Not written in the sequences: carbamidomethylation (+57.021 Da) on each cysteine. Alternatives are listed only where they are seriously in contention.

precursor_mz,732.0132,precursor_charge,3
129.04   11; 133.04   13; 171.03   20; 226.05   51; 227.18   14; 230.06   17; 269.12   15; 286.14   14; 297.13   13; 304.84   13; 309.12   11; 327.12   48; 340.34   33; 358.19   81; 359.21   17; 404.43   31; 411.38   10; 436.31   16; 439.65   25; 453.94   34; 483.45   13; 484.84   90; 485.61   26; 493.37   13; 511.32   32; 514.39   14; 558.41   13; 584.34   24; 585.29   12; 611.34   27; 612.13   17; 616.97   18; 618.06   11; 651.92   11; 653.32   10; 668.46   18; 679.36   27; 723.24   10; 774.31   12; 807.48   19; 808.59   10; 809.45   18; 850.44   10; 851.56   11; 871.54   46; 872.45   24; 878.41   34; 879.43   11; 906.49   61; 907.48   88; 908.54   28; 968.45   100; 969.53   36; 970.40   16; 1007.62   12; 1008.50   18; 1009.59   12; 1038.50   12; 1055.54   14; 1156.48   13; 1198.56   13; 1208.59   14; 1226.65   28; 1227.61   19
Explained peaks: 358.19 y4+; 558.41 y6+; 774.31 y8+; 871.54 y9+; 436.31 y9++; 968.45 y10+; 484.84 y10++; 1055.54 y11+; 1156.48 y12+; 906.49 y18++; 286.14 b2+; 511.32 b4+; 304.84 b5++; 679.36 b6+; 340.34 b6++; 807.48 b7+; 404.43 b7++; 878.41 b8+; 1038.50 b9+; 1226.65 b11+; 269.12 b2-NH3+; 493.37 b4-H2O+; 1208.59 b11-H2O+; 653.32 b12-H2O++; 850.44 a8+; 359.21 y4+ 13C; 808.59 b7+ 13C; 872.45 y9+ 13C; 879.43 b8+ 13C; 969.53 y10+ 13C; 1227.61 b11+ 13C
Candidates: {"ERPQPAQACTSPPSEAEPGGK": 0.99}
Modifications: only the fixed ones
Molecular formula: C90H144N28O34S
Neutral mass: 2193.018 Da
Residues whose order the peaks leave open: E1-R2, S14-E15, A16-E17, P18-K21

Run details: In terms of species, the sample is from Sus scrofa domesticus. Sample details: strain: Yorkshire; material: seminal plasma extracellular vesicles; extract: ultracentrifugation-isolated vesicles, urea lysis, FASP trypsin digest. Enzyme: trypsin. Which instrument and fragmentation? Orbitrap Fusion and HCD. Fragments were measured at unit resolution, so match them within 0.5 m/z.